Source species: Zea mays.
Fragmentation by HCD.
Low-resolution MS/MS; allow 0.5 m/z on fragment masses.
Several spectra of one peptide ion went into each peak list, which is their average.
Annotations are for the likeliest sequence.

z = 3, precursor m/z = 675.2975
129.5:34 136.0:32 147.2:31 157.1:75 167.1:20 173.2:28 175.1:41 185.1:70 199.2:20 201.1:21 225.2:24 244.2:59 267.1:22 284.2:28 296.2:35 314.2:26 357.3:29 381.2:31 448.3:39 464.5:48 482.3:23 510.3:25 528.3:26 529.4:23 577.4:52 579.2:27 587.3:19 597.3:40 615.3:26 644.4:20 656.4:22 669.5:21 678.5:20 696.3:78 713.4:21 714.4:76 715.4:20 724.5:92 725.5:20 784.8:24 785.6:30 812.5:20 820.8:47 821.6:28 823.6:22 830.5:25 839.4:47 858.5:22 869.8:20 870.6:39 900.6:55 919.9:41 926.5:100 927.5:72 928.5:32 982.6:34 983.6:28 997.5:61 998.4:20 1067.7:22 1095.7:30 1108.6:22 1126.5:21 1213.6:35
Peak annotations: y1 +R (175.1), y3 +SW (448.3), y4 +E (577.4), y6 +DF (839.4), y7 +S (926.5), y8 +A (997.5), y9 +E (1126.5), y10 +S (1213.6), b2 +EH (267.1), b3 +N (381.2), b4 +F (528.3), b5 +S (615.3), b6 +V (714.4), y1-H2O (157.1), y9-H2O (1108.6), b4-H2O (510.3), b5-H2O (597.3), b15-H2O 2+ (823.6), a5 (587.3), b6-H2O or y12-H2O 2+ (696.3), y5 or b13 2+ (724.5), prec-H2O 3+ (669.5), b6 iso1 (715.4), y7 iso1 (927.5), y8 iso1 (998.4)
Top candidate: EHNFSVPSEASDFESWR (very strong)
PTMs: none
Molecular formula: C89H122N24O31
Order not shown by the fragments: E1-H2, D12-F13, S15-W16